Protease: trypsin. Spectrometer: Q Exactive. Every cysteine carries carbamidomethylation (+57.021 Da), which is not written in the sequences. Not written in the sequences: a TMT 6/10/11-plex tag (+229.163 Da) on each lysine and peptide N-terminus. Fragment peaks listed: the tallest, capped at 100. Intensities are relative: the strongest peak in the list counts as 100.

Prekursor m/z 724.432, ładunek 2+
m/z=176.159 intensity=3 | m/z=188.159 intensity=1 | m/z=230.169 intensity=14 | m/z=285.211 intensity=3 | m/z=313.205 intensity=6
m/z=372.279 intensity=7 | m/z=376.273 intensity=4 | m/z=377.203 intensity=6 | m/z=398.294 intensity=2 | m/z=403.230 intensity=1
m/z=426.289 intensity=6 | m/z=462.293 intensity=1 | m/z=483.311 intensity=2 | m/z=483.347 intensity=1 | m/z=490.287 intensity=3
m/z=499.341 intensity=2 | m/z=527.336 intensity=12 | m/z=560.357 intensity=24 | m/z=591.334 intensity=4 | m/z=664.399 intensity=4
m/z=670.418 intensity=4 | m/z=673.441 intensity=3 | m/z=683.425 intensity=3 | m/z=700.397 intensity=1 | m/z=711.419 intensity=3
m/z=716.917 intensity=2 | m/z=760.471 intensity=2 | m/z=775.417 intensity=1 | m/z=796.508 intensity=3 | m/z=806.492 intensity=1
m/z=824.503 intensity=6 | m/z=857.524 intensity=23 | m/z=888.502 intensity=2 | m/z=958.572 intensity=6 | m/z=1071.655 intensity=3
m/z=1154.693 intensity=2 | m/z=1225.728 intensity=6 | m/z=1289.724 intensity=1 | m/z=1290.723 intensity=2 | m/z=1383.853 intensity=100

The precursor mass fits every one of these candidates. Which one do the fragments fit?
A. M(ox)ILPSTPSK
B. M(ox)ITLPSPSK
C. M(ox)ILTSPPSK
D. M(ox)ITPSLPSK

The answer is D. Looking at matched b and y ions, we get 7 for A, 9 for B, 7 for C and 12 for D.

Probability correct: 99%
Annotated peaks: {"376.27": "y1", "560.36": "y3", "673.44": "y4", "760.47": "y5", "857.52": "y6", "958.57": "y7", "1071.66": "y8", "377.20": "b1", "490.29": "b2", "591.33": "b3", "775.42": "b5", "888.50": "b6", "426.29": "b2-CH4SO", "527.34": "b3-CH4SO", "711.42": "b5-CH4SO", "824.50": "b6-CH4SO", "462.29": "a2", "230.17": "intact tag"}